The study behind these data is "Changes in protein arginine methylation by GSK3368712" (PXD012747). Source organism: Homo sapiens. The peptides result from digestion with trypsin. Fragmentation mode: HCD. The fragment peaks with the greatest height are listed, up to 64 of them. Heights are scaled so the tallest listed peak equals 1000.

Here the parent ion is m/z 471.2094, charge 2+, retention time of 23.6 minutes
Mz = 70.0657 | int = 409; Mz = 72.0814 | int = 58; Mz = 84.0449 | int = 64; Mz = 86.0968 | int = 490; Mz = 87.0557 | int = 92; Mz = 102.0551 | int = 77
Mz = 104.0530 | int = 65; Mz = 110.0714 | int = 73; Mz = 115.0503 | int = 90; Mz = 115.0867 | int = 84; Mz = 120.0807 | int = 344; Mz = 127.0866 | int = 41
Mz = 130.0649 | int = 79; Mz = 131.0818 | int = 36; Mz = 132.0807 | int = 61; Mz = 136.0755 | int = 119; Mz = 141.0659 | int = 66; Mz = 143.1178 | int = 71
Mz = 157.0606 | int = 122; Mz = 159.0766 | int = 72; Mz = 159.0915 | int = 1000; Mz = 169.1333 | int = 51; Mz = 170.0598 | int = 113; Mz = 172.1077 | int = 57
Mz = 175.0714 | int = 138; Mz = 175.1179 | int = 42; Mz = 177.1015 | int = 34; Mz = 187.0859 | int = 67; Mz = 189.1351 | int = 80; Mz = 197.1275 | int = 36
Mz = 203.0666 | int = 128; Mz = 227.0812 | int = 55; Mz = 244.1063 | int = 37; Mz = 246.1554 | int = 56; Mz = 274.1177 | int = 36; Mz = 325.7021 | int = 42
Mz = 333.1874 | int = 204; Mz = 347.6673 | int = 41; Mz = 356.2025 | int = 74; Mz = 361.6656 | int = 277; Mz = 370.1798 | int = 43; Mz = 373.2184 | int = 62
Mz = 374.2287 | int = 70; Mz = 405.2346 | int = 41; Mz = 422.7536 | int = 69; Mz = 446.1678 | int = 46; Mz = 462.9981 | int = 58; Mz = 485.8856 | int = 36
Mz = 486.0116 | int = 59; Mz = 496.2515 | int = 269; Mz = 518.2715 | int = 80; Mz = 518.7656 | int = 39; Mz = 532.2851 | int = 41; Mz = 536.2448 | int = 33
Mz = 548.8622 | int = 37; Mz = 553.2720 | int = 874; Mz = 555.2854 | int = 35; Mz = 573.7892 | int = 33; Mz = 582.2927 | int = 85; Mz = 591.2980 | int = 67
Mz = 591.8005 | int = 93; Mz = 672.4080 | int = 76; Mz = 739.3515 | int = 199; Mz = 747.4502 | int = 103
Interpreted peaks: 189.1351 y1 +R[Methyl], 246.1554 y2 +G, 333.1874 y3 +S, 496.2515 y4 +Y, 553.2720 y5 +G, 739.3515 y6 +W, 370.1798 y6(2+), 203.0666 b2 +SD, 446.1678 b4 +WG, 172.1077 y1-17, 536.2448 y5-17, 361.6656 y6-17(2+), 175.0714 a2, 244.1063 WG internal, 136.0755 imm Y, 159.0915 imm W
Assignment: SDWGYSGR[Methyl] (99%)
Modified residues: methylation on R8; Molecular formula: C41H56N12O14; Calculated monoisotopic mass: 940.4039 Da; Precursor mass error: +0.4 ppm; Share of listed intensity explained: 47%; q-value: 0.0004; Protein match: OTU domain-containing protein 4 (OTUD4, Q01804); Position in protein: 1054-1061; Measured neutral mass: 940.404 Da; Order not fixed by the main ion series: S1-D2